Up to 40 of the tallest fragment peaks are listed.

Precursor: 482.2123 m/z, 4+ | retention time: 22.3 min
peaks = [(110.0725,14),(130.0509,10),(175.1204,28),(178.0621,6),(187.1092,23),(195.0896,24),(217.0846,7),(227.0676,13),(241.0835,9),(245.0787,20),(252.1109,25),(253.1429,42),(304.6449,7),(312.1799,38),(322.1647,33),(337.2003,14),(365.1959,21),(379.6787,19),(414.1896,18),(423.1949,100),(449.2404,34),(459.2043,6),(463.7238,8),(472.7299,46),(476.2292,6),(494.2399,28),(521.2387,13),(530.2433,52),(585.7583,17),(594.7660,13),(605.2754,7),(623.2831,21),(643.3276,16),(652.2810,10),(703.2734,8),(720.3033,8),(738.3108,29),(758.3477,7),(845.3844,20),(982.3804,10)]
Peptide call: GHGIEEDEDVSDGHHHR
Confidence in the match: confident, 99%
Modifications: none; Chemical formula: C77H112N28O31; Explained intensity: 89%; Bonds covered: 14 of 16; Organism: Homo sapiens; Observed mass: 1924.820 Da
Explained peaks: 110.0725 imm H; 175.1204 y1; 187.1092 int. VS; 195.0896 b2; 217.0846 int. ED-CO; 227.0676 int. ED-H2O; 245.0787 int. ED; 252.1109 b3; 312.1799 y2; 322.1647 y5++; 337.2003 a4; 365.1959 b4; 379.6787 y6++; 414.1896 y7-H2O++; 423.1949 y7++; 449.2404 y3; 463.7238 y8-H2O++; 472.7299 y8++; 476.2292 b5-H2O; 494.2399 b5; 521.2387 y9-H2O++; 530.2433 y9++; 585.7583 y10-H2O++; 594.7660 y10++; 605.2754 b6-H2O; 623.2831 b6; 643.3276 y5; 652.2810 y11++; 720.3033 b7-H2O; 738.3108 b7; 758.3477 y6; 845.3844 y7; 982.3804 b9

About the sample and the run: The sample was taken from Homo sapiens. Fragmented by HCD.